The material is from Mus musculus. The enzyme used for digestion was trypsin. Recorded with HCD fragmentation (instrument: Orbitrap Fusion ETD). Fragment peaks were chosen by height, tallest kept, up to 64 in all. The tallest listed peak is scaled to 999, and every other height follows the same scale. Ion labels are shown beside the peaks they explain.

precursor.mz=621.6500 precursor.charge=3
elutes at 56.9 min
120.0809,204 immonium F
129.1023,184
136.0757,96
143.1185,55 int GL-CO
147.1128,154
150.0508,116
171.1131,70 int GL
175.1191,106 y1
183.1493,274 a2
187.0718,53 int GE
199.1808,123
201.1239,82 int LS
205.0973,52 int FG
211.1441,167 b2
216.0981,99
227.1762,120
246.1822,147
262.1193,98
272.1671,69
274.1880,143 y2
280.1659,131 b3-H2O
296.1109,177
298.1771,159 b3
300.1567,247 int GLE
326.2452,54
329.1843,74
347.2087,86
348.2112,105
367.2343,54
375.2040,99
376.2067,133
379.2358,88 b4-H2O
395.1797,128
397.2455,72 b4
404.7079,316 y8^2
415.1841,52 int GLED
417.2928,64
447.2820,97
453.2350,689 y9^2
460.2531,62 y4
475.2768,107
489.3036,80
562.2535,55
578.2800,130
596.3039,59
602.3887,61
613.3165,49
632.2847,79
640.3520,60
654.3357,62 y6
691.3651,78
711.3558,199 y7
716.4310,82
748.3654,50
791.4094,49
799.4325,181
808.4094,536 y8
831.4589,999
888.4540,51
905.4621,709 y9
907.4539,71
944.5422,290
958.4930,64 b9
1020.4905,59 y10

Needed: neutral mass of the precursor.
1861.928 Da, calculated as (m/z − 1.00728) × 3.

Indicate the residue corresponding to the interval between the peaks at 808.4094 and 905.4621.
The step is 97.0527; proline (P) has residue mass 97.0528 and matches it.

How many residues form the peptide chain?
Number of residues: 18.

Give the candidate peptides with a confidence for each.
PLSVFGLEDPPGGHGEVR [near certain]